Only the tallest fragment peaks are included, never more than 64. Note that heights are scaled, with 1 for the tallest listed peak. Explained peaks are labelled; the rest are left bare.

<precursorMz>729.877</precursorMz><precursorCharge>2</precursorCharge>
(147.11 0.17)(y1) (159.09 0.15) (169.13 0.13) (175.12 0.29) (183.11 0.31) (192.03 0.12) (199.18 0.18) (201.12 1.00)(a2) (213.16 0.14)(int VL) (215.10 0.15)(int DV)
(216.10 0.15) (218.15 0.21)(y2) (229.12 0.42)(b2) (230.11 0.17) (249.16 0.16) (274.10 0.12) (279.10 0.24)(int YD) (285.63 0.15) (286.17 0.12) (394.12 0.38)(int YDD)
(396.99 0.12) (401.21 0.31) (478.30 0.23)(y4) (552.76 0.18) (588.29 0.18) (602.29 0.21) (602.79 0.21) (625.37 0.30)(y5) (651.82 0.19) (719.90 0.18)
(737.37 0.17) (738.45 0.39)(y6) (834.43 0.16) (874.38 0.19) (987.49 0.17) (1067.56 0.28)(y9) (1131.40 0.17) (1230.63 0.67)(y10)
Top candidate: EVYDDVLFFLAK (99%)
Source protein: Pre-mRNA-processing factor 40 homolog B (PRPF40B, Q6NWY9)
Position in protein: 389-400
Taxon: Homo sapiens
Measured neutral mass: 1457.739 Da
Order not fixed by the main ion series: E1-V2, D4-V6, F9-L10

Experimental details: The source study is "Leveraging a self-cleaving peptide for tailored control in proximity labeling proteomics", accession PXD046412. Sample: Homo sapiens. Protease used: trypsin. The instrument was Q Exactive HF. Processing: isotope clusters collapsed and converted to charge 1; other peaks left as measured.